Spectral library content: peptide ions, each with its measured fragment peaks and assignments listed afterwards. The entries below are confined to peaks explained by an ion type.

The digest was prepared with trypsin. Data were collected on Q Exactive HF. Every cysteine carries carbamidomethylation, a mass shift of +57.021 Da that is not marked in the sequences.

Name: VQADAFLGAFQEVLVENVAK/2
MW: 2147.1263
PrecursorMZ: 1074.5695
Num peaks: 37
101.07 188 Q immonium
120.08 999 F immonium
129.10 382 y1-H2O
130.09 170 y1-NH3
147.11 349 y1
171.11 153 internal-LG
187.07 167 internal-AD
200.10 169 internal-QA
200.14 159 a2
201.12 229 y2-NH3
211.11 244 b2-NH3
213.16 201 internal-VL
218.15 226 y2
219.11 189 internal-AF
228.13 913 b2
242.15 163 internal-LGA
258.11 355 internal-QE
276.13 161 internal-FQ
299.17 265 b3
315.13 306 internal-QAD
334.14 216 internal-DAF
357.18 215 internal-QEV
405.18 251 internal-FQE
414.19 224 b4
431.26 373 y4
485.24 217 b5
504.25 235 internal-FQEV
560.31 524 y5
632.30 328 b6
659.38 327 y6
745.39 285 b7
772.46 299 y7
871.54 163 y8
1128.63 181 y10
1275.70 285 y11
1403.75 686 y13
1516.84 277 y14
How sure: 99%